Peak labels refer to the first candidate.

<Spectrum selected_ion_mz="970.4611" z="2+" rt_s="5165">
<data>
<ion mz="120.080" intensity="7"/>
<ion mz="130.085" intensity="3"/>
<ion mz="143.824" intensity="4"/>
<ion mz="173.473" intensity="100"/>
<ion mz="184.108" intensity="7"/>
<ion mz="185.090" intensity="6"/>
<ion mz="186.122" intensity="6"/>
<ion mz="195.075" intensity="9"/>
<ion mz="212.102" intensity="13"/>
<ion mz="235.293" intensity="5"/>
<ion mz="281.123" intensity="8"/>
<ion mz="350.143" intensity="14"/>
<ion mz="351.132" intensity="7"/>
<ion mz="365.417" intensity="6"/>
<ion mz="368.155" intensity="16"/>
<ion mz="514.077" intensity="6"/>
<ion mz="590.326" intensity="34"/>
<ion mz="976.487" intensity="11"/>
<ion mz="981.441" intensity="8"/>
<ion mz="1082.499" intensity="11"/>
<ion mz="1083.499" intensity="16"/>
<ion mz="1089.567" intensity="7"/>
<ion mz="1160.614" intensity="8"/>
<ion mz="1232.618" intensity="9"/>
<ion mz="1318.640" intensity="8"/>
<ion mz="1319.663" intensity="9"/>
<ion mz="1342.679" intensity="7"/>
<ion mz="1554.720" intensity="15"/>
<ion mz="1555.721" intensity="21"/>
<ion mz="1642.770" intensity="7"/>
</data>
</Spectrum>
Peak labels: 590.326 y5 | 1082.499 y9 | 1342.679 y11 +FL | 1554.720 y13 +PD | 212.102 b2 +NP | 130.085 y1-NH3 | 195.075 b2-NH3 | 281.123 b3-H2O | 368.155 b4-H2O | 184.108 a2 | 120.080 imm(F) | 1555.721 y13 isotope
Possible sequences:
1. NPSSPDFLTFEDPQAFK, 90%
Molecular formula: C89H126N20O29; Calculated monoisotopic mass: 1938.9000 Da; Explained intensity: 39%; Bonds covered: 5 of 16; Neutral mass: 1938.908 Da; Stretches of unproven order: N1-P2, P5-D6, F7-L8, T9-D12, P13-K17

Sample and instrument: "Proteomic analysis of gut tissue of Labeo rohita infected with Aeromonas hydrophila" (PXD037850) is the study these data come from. The sample derives from Labeo rohita. Conditions of this sample: material: intestine tissue; treatment: vehicle (PBS injection); time: 48 hours post infection. Digest: trypsin. Spectra were recorded on Orbitrap Fusion using HCD fragmentation.